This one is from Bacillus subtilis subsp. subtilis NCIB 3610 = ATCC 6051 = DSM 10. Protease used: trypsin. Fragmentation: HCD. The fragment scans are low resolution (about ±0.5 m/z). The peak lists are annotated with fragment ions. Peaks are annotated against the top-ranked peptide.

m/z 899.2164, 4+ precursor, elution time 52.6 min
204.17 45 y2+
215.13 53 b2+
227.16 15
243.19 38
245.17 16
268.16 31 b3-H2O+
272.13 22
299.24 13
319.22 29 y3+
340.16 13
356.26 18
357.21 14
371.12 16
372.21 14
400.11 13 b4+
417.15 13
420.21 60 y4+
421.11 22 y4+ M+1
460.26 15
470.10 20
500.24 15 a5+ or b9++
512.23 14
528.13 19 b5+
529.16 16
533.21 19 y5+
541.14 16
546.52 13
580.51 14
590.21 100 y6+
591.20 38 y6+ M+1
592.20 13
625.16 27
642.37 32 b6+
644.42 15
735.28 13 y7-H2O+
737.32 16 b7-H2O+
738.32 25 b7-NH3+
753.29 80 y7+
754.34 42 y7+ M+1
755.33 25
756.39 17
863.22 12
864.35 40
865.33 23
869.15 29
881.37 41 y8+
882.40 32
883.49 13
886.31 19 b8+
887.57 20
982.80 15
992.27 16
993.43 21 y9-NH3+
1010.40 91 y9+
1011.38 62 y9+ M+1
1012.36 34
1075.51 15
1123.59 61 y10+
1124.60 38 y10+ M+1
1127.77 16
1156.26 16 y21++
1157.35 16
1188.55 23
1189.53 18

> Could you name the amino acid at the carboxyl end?
K, that is, lysine.

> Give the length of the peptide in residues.
Length: 33 residues.

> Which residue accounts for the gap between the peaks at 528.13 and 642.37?
Between the peaks lies a gap of 114.24, matching asparagine (N), for which the residue mass is 114.04.

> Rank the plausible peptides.
  LTANQNLMIANVSSDKKEEISALIEQYGLTDGK - near certain

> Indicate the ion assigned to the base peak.
What appears at m/z 590.21 is y6+, namely the last 6 residues (GLTDGK), charge 1+.

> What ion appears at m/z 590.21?
Assignment for m/z 590.21: y6+, i.e. the last 6 residues (GLTDGK), charge 1+.

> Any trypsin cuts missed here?
2; cleavage was missed after K16 and K17.